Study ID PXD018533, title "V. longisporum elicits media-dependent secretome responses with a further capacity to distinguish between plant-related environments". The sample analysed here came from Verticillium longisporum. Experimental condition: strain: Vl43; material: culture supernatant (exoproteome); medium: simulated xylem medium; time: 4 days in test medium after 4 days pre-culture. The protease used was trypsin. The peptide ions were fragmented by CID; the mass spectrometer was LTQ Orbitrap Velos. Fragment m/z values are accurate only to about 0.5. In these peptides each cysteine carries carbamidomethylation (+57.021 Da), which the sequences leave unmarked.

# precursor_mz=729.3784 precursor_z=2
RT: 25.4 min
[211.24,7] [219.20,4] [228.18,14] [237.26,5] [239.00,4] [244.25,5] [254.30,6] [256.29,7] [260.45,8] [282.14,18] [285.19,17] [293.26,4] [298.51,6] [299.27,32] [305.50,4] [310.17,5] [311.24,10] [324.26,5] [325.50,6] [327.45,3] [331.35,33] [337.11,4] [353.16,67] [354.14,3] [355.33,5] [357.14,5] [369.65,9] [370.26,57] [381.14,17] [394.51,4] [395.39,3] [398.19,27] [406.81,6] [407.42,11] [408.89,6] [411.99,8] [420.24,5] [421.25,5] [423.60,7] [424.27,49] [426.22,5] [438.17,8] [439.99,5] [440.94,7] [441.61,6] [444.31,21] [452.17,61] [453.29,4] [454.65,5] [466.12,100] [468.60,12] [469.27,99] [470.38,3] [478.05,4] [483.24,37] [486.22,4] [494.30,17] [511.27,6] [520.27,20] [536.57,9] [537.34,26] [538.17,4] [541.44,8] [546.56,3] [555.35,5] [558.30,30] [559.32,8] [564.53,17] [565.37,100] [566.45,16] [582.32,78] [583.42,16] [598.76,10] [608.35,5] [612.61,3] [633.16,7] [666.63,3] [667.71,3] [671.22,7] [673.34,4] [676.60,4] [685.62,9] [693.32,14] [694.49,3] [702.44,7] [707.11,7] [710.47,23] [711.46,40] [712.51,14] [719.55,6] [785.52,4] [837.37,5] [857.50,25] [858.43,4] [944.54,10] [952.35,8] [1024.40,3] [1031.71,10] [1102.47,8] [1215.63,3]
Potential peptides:
* ELLASSPSSGPSTPK 0.90
PTMs: none
Elemental formula: C62H104N16O24
Monoisotopic mass: 1456.7409 Da
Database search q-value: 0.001
Protein match: Pyruvate decarboxylase (HYQ45_000063, A0A8I3A1V8)
Observed mass: 1456.742 Da
Residues the ladder does not order: E1-L2, P7-S8, S9-T13, P14-K15
Annotation: 244.25 y2, 673.34 y7, 857.50 y9, 944.54 y10, 1031.71 y11, 1102.47 y12, 1215.63 y13, 785.52 b8, 511.27 y5-H2O, 486.22 a5, 858.43 y9 isotope